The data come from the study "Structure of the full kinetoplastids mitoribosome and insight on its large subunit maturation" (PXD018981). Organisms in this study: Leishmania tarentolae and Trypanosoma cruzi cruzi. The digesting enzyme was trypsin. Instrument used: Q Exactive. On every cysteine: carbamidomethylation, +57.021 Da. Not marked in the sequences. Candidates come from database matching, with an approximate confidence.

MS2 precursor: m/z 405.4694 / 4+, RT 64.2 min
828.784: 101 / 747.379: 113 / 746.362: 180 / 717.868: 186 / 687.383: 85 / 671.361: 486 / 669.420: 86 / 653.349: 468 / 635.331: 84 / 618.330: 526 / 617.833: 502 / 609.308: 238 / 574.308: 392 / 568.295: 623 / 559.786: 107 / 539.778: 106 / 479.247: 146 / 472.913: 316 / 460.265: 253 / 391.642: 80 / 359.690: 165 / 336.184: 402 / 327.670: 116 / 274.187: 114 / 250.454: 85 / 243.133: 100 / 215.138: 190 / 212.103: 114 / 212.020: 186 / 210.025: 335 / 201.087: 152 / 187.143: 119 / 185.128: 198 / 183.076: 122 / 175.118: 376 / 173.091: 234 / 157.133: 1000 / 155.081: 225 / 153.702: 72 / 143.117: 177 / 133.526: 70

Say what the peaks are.
175.118 y1 +R, 274.187 y2 +V, 460.265 y3 +W, 574.308 y4 +N, 671.361 y5 +P, 336.184 y5++, 568.295 y9++, 617.833 y10++ +V, 653.349 y11++ +A, 717.868 y12++ +E, 185.128 b2 +AL, 327.670 y5-NH3++, 559.786 y9-NH3++, 157.133 a2, 173.091 internal EA-CO, 183.076 internal EA-H2O, 201.087 internal EA, 212.103 internal PN, 215.138 internal LE-CO, 243.133 internal LE, 618.330 y10++ M+1

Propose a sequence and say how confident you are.
1. ALEAVGNRHPNWVR [0.99]

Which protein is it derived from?
Uncharacterized protein (ECC02_003637, A0A7J6YBB4, Trypanosoma cruzi), residues 600 to 613; it is shared, with other genes numbering 1.

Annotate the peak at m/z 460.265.
Peak m/z 460.265 -> y3: the last 3 residues (WVR), charge 1+.

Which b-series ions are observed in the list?
b2.

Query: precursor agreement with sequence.
Calculation gives m/z 405.4695, hence an error of -0.2 ppm.